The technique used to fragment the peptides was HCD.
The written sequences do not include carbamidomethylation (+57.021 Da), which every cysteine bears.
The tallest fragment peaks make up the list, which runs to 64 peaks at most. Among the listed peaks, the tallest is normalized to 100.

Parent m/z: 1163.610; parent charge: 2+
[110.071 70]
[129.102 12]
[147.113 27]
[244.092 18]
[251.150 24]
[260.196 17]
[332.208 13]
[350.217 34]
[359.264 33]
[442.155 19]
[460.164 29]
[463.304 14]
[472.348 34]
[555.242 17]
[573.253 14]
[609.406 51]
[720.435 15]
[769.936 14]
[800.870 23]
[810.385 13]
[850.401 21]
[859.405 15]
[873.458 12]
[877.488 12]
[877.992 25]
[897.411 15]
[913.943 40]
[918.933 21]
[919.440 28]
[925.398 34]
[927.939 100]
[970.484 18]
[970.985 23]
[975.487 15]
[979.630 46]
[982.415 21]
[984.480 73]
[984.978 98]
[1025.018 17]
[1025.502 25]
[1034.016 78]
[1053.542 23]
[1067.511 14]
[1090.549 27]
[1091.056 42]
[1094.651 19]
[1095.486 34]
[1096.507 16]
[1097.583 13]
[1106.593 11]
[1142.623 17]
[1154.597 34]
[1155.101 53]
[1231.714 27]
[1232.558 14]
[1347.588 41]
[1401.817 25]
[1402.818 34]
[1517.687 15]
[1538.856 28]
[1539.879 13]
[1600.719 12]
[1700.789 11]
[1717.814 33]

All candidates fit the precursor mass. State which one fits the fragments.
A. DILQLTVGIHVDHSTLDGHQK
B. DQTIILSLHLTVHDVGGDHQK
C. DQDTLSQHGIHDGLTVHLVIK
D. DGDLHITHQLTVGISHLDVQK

The answer is C.

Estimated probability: 99%
Peaks accounted for: b17++ = 927.939; b18++ isotope = 984.978; b19++ = 1034.016; b18++ = 984.480; H immonium = 110.071; precursor-NH3++ = 1155.101; y5 = 609.406; y9 = 979.630; b20++ isotope = 1091.056; b12 = 1347.588; b8 = 925.398; VHL internal = 350.217; y4 = 472.348; b10 = 1095.486; precursor-H2O++ = 1154.597; y13 isotope = 1402.818; b16 = 1717.814; y3 = 359.264; b4 = 460.164; y14 = 1538.856; b17-H2O++ isotope = 919.440; b20++ = 1090.549; y1 = 147.113; y11 = 1231.714; y13 = 1401.817; b19-NH3++ = 1025.502; IH internal = 251.150; b15-H2O++ = 800.870; b16-H2O++ = 850.401; b9 = 982.415; b17-H2O++ = 918.933; b4-H2O = 442.155; y10 = 1094.651; b2 = 244.092; y2 = 260.196; b5-H2O = 555.242; b19-H2O++ = 1025.018; b14 = 1517.687; b16++ = 859.405; b18-H2O++ = 975.487; b5 = 573.253; HLVI internal = 463.304; b11 = 1232.558; a10 = 1067.511; y14++ = 769.936; y20-NH3++ = 1097.583; y1-H2O = 129.102; y16++ = 877.488; b15-H2O = 1600.719; b16-NH3 = 1700.789